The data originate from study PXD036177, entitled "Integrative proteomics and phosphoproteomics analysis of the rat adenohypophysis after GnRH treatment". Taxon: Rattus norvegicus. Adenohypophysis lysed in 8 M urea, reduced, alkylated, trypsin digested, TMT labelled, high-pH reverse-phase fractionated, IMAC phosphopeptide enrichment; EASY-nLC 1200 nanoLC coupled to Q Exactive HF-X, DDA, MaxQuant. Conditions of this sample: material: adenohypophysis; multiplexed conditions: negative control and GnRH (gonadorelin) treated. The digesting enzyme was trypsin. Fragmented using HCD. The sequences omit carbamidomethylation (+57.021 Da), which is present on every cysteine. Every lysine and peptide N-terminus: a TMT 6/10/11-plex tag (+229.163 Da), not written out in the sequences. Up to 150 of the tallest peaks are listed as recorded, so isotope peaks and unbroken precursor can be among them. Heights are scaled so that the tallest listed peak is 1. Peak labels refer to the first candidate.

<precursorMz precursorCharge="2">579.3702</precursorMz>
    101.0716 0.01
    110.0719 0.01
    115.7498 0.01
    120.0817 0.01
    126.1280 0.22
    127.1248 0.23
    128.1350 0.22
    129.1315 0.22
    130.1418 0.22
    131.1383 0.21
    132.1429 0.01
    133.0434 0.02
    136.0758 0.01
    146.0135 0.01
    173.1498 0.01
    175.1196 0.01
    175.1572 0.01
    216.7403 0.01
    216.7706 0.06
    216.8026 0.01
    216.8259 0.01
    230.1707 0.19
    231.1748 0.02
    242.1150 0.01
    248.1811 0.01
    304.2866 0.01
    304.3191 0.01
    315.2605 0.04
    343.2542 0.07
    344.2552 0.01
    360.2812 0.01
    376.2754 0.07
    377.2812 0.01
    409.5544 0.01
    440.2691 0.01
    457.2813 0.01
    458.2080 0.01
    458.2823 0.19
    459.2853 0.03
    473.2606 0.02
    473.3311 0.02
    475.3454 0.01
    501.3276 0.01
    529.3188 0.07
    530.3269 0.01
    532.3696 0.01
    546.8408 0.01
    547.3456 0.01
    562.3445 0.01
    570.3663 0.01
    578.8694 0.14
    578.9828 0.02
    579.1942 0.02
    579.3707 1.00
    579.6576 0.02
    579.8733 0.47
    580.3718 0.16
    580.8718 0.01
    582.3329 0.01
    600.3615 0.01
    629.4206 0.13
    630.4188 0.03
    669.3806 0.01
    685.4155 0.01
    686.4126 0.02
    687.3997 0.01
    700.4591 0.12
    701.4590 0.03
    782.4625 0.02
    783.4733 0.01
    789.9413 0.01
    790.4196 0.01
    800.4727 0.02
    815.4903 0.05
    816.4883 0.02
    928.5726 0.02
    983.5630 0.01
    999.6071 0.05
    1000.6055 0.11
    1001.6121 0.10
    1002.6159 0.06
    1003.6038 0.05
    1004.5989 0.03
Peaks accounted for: 376.2754 [y1] | 475.3454 [y2] | 532.3696 [y3] | 629.4206 [y4] | 700.4591 [y5] | 815.4903 [y6] | 343.2542 [b1] | 458.2823 [b2] | 529.3188 [b3] | 782.4625 [b6] | 440.2691 [b2-H2O] | 315.2605 [a1] | 501.3276 [a3] | 570.3663 [precursor-H2O(2+)] | 579.3707 [precursor(2+)] | 230.1707 [tag ion] | 126.1280 [reporter] | 127.1248 [reporter] | 128.1350 [reporter] | 129.1315 [reporter] | 130.1418 [reporter] | 131.1383 [reporter] | 132.1429 [reporter isotope] | 231.1748 [tag ion isotope] | 344.2552 [b1 isotope] | 377.2812 [y1 isotope] | 459.2853 [b2 isotope] | 530.3269 [b3 isotope] | 579.8733 [precursor(2+) isotope] | 580.3718 [precursor(2+) 2nd isotope] | 580.8718 [precursor(2+) 3rd isotope] | 630.4188 [y4 isotope] | 701.4590 [y5 isotope] | 816.4883 [y6 isotope]
Candidate: IDAPGVK
Est. probability: 99%
Matched intensity: 79% | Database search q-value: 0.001 | Organism: Rattus norvegicus | Order taken from the database: none